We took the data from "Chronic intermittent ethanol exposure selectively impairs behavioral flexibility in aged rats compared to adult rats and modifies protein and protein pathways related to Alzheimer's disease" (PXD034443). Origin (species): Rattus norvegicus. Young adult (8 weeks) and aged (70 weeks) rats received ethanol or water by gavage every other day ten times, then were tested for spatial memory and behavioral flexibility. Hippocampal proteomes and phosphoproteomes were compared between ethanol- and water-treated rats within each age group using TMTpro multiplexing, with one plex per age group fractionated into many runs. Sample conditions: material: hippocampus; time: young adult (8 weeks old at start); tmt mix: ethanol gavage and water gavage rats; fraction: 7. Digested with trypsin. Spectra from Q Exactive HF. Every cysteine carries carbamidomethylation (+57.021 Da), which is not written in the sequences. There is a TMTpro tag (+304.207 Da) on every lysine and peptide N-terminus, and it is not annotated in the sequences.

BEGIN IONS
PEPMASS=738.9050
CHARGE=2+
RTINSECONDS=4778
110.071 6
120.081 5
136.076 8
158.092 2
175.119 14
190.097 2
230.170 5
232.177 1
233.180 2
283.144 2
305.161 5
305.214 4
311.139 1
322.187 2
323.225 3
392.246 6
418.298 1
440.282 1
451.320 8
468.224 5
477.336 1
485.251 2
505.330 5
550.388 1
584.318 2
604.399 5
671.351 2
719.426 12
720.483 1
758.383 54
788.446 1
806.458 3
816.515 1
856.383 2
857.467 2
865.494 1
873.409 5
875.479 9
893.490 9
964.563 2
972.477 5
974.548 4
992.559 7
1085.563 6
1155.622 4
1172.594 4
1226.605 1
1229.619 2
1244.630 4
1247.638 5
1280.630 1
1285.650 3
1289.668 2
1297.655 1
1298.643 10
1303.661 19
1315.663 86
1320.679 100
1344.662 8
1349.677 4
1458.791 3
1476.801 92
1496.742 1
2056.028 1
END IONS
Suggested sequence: SLVDSSVYFR
Probability correct: 99%
Modifications: only the fixed ones
Elemental formula: C61[13C]7H106N14[15N]2O20
Monoisotopic mass: 1475.7945 Da
Explained intensity: 49%
Protein match: Similar to Myocyte-specific enhancer factor 2B, isoform CRA_b (Borcs8, A6KA83)
Position in protein: 76-85
Organism: Rattus norvegicus
Precursor neutral mass: 1475.795 Da
Order taken from the database: none
Identified fragments:
175.119: y1
322.187: y2
485.251: y3
584.318: y4
671.351: y5
758.383: y6
873.409: y7
972.477: y8
1085.563: y9
392.246: b1
505.330: b2
604.399: b3
719.426: b4
806.458: b5
893.490: b6
992.559: b7
1155.622: b8
158.092: y1-17
305.161: y2-17
468.224: y3-17
856.383: y7-17
788.446: b5-18
875.479: b6-18
974.548: b7-18
477.336: a2
865.494: a6
964.563: a7
1476.801: precursor
120.081: imm F
136.076: imm Y
305.214: tag ion